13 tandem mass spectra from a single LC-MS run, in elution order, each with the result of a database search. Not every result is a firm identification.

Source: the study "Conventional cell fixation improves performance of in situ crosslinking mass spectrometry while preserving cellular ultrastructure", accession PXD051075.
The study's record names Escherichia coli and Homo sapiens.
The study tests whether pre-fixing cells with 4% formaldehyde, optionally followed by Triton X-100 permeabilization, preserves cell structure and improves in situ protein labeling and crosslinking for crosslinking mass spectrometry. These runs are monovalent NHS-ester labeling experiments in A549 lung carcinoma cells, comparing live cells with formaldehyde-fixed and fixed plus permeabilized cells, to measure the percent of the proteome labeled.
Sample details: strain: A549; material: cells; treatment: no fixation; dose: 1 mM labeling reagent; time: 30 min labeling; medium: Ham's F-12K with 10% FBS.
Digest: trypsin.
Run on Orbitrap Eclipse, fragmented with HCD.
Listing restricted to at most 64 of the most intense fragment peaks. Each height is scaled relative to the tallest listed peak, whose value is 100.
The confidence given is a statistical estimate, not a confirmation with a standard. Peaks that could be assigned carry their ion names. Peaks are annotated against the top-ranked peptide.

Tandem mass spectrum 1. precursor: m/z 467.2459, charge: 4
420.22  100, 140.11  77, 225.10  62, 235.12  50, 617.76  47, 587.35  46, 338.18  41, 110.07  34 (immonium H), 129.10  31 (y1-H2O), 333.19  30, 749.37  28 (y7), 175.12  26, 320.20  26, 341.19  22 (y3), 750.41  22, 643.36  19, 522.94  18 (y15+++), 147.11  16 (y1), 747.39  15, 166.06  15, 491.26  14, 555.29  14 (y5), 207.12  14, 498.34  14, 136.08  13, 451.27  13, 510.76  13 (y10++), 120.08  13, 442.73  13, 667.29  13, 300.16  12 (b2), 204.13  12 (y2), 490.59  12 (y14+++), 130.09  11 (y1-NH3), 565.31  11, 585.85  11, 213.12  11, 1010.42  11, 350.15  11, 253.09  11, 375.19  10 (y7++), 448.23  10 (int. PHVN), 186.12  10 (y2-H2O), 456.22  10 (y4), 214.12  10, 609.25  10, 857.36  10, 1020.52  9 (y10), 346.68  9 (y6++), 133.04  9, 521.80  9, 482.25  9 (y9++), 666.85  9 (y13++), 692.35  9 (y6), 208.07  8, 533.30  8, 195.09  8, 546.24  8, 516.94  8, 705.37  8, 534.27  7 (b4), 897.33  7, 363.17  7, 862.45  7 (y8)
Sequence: DK[Propionyl]PHVNVGTIGHVDHGK [0.90]
Theoretical neutral mass: 1864.9544 Da

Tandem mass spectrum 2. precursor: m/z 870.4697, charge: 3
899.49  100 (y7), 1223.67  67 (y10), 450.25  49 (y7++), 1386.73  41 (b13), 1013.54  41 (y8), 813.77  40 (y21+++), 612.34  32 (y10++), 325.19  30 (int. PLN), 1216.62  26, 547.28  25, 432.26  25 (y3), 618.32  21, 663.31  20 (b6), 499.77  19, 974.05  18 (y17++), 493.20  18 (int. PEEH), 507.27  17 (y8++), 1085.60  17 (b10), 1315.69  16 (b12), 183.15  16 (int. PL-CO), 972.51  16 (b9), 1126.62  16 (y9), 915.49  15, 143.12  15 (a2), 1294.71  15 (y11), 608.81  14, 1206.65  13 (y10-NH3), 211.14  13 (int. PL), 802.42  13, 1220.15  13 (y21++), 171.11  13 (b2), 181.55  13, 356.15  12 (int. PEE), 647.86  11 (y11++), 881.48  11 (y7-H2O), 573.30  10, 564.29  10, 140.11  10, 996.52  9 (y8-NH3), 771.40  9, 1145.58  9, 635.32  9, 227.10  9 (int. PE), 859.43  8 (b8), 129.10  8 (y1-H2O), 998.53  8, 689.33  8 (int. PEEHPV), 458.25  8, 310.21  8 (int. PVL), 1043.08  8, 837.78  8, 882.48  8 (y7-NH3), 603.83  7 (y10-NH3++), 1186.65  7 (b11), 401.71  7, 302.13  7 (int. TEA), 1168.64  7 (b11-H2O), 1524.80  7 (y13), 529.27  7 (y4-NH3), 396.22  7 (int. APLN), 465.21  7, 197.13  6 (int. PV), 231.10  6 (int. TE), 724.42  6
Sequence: VAPEEHPVLLTEAPLNPK[Carbamidomethyl]ANREK [0.70]

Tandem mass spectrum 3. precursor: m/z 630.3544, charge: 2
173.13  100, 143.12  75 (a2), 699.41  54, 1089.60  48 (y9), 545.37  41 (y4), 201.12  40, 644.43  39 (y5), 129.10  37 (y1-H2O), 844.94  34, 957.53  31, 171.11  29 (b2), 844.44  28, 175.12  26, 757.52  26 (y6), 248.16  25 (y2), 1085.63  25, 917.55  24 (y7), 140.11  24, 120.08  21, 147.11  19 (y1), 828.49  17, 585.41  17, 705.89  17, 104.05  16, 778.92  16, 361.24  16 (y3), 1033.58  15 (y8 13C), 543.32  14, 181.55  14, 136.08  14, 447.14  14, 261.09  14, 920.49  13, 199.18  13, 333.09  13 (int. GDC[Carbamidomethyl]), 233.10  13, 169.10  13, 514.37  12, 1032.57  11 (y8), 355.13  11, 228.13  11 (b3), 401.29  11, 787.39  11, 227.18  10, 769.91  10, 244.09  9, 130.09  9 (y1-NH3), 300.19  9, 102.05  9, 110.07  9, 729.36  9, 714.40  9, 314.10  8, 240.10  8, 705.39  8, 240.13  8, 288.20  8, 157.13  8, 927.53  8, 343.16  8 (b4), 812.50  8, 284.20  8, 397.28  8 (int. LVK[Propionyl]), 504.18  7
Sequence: GLGDC[Carbamidomethyl]LVK[Propionyl]ITK [0.90]
Theoretical neutral mass: 1258.6955 Da

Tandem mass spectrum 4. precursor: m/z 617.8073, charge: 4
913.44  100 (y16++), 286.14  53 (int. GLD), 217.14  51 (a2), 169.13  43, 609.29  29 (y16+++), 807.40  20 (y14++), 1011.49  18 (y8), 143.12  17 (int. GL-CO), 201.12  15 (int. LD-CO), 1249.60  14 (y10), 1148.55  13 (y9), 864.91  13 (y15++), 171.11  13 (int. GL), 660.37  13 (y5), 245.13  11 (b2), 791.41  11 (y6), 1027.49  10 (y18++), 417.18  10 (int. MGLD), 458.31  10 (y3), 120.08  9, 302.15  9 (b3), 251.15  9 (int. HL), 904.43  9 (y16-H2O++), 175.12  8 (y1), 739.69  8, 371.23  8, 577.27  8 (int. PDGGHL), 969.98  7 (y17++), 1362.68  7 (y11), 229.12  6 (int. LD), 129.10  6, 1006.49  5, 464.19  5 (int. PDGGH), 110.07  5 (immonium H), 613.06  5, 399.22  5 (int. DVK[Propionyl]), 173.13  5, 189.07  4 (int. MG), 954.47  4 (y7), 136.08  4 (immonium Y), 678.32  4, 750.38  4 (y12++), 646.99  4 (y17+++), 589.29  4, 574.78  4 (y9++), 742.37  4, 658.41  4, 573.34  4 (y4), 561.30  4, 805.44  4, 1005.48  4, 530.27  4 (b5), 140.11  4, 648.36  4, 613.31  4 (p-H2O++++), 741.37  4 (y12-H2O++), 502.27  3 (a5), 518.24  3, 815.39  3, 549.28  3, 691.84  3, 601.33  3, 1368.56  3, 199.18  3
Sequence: IMGLDLPDGGHLTHGYMSDVK[Propionyl]R [0.85]
Theoretical neutral mass: 2467.1988 Da

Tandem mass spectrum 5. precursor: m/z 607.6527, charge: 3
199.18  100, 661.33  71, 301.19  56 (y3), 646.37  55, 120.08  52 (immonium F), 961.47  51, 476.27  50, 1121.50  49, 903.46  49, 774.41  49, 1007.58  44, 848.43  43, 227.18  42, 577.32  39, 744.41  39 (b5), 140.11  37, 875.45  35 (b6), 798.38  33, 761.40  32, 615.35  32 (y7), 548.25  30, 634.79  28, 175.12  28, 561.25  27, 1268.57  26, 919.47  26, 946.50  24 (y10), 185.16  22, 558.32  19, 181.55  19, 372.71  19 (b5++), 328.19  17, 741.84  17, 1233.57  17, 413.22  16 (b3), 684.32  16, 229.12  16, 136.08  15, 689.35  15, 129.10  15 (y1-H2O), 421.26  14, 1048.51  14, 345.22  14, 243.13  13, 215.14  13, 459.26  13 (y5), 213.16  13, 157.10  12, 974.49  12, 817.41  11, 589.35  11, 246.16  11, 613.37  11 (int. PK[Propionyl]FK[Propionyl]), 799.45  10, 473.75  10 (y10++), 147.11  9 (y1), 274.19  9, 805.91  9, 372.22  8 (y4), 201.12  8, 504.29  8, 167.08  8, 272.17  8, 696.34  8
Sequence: MPK[Propionyl]FK[Propionyl]MPSFGVSAPGK [0.75]

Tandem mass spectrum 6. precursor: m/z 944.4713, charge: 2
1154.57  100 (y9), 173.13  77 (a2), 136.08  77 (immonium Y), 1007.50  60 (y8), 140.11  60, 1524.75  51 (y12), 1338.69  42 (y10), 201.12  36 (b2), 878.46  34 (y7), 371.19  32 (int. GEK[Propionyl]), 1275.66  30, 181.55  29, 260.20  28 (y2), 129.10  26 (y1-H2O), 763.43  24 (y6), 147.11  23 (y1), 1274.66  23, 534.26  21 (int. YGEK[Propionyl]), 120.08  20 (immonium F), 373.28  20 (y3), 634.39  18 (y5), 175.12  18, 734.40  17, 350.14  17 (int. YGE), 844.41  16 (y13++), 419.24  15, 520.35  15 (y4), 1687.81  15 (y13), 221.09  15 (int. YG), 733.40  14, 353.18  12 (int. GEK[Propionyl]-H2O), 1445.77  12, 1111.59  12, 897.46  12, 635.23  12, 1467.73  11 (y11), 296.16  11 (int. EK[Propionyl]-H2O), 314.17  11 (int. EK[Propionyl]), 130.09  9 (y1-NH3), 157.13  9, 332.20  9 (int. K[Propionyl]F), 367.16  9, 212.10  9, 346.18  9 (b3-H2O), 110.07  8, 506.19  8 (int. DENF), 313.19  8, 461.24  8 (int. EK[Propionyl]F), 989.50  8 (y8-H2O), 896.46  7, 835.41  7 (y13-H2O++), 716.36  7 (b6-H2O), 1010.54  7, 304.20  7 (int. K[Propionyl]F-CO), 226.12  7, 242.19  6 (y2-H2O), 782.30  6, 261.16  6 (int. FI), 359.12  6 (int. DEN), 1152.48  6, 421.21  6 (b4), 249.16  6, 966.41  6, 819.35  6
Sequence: SIYGEK[Propionyl]FEDENFILK [0.90]
Theoretical neutral mass: 1886.9302 Da

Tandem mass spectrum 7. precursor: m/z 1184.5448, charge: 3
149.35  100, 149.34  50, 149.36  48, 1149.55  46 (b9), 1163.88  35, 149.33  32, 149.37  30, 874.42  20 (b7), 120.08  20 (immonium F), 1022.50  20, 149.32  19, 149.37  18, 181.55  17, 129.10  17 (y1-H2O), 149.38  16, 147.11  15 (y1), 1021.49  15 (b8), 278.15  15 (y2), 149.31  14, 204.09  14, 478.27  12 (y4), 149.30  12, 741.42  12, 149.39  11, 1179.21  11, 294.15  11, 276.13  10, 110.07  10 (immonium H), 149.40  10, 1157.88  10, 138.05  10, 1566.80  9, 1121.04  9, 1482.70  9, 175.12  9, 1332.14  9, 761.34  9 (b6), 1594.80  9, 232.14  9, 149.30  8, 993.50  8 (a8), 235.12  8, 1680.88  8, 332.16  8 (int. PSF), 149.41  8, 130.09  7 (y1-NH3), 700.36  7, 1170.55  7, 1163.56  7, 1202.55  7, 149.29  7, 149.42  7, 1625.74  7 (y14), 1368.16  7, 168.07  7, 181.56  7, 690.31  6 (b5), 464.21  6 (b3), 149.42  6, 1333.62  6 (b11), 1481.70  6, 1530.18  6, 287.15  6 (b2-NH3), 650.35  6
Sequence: FRC[Carbamidomethyl]PEALFQPSFLGM[Oxidation]ESC[Carbamidomethyl]GIHETTFN[Deamidated]SIMK [0.65] or FRC[Carbamidomethyl]PEALFQPSFLGM[Oxidation]ESC[Carbamidomethyl]GIHETTFNSIMK via the M+1 peak [0.15]
Either deamidation, or the instrument picked a heavier isotope.

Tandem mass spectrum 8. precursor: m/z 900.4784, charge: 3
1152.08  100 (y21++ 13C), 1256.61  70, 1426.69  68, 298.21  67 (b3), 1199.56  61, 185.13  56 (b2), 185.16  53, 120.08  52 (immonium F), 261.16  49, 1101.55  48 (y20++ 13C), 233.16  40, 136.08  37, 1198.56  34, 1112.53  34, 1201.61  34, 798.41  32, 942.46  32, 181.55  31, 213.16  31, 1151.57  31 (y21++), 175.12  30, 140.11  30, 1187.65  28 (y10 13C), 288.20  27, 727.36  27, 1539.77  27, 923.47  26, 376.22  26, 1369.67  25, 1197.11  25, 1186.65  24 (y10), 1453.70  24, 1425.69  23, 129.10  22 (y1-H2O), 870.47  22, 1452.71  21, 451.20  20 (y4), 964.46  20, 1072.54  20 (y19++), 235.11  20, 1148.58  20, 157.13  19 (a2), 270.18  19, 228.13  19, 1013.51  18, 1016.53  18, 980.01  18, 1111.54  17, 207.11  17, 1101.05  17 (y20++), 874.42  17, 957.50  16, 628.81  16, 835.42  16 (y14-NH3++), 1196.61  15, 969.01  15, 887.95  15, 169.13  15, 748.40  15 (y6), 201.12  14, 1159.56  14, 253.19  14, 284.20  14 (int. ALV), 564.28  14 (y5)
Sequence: LALVTGGEIASTFDHPELVK[Propionyl]LGSC[Carbamidomethyl]K via the M+1 peak [0.40]

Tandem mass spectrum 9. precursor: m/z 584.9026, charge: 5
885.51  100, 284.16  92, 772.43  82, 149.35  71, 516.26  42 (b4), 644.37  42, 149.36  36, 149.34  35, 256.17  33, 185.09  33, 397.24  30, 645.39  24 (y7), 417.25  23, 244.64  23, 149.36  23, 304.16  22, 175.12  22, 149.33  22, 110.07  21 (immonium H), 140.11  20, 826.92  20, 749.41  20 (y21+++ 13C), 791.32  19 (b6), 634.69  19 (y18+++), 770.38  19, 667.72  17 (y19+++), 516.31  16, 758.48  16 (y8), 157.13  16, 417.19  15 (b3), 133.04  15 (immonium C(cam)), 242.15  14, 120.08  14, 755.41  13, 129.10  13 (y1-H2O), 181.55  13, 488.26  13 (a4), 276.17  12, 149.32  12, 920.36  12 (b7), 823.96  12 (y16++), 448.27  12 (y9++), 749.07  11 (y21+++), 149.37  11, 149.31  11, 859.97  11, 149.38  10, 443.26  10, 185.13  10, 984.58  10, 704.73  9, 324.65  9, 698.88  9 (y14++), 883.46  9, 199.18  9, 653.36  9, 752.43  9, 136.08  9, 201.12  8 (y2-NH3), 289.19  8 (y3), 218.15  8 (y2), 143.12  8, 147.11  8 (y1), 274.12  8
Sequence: MREVC[Carbamidomethyl]DEVK[Propionyl]AHLLADMAHISGLVAAK [0.75]

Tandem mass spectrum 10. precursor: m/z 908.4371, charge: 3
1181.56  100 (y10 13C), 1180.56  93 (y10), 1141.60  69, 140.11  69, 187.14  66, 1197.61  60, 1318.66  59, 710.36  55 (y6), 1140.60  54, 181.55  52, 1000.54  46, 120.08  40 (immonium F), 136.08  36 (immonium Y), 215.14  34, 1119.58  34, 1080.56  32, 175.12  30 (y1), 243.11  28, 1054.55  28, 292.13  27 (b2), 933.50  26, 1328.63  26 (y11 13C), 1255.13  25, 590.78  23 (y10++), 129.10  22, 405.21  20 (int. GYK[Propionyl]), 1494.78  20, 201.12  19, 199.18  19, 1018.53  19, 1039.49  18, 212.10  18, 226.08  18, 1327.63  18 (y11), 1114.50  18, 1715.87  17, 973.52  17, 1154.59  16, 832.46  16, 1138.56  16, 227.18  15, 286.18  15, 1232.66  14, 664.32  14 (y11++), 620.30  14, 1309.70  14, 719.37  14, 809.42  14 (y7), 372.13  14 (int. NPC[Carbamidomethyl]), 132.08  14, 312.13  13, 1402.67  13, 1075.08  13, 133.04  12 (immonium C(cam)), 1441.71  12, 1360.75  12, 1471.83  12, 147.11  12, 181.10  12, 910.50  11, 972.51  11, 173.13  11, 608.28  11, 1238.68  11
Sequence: YQTNPC[Carbamidomethyl]IGYK[Propionyl]LFPNC[Carbamidomethyl]VPSFGFR via the M+2 peak [0.40]

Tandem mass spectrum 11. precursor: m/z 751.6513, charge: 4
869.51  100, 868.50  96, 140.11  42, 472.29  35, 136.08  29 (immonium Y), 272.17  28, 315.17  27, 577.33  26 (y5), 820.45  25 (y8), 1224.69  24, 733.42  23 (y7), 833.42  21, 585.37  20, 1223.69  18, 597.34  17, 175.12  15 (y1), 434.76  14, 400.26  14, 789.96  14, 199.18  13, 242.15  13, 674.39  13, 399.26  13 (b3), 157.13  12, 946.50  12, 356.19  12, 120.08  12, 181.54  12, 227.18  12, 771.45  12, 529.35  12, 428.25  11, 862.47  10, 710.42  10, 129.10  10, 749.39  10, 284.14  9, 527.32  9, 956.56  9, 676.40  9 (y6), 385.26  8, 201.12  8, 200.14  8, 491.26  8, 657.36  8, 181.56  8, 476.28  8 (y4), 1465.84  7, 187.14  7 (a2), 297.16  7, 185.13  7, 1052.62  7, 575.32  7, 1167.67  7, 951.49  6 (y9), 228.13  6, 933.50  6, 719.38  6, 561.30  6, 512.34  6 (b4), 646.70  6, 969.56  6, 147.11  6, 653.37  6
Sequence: TLK[Propionyl]LATPTYGDLNHLVSATMSGVTTSLR [0.40]

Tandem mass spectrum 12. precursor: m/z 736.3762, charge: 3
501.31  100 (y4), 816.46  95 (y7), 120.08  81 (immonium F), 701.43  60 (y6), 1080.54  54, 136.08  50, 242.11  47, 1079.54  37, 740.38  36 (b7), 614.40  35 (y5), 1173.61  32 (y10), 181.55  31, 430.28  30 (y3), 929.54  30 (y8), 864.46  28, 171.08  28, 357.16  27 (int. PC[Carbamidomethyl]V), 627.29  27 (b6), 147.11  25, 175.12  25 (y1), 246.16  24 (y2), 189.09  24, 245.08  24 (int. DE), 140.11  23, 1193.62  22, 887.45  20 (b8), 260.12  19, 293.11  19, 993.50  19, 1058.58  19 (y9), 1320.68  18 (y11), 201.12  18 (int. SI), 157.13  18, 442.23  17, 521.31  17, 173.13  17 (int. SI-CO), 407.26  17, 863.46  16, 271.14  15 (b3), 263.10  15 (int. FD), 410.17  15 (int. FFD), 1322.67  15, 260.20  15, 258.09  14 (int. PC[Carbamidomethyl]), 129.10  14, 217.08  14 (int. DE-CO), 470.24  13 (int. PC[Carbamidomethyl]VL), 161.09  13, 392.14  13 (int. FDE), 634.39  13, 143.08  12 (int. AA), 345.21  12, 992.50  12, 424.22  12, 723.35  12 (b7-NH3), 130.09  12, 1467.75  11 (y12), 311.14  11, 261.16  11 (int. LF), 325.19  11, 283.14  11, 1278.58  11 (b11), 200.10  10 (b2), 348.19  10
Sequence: QAAPC[Carbamidomethyl]VLFFDELDSIAK[Propionyl]AR [0.90]
Theoretical neutral mass: 2206.1092 Da

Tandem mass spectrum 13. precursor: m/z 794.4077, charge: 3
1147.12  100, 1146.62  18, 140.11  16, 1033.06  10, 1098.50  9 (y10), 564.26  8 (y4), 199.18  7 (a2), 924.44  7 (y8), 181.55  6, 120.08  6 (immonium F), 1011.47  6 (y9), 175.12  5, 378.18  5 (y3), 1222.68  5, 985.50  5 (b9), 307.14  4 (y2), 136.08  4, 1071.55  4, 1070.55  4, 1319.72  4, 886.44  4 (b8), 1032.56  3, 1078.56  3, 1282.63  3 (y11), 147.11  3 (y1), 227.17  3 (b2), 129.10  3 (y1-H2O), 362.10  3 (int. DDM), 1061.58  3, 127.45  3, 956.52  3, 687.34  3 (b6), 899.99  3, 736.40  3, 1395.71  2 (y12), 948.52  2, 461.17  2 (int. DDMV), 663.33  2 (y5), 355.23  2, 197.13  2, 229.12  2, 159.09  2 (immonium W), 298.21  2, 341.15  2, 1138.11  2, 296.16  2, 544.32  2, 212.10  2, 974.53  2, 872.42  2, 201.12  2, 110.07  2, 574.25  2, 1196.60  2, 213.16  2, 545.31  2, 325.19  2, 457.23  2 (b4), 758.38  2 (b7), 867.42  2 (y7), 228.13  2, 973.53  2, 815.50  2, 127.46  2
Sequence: LIDDMVAQVLK[Propionyl]SSGGFVWAC[Carbamidomethyl]K via the M+1 peak [0.90]
Theoretical neutral mass: 2379.1967 Da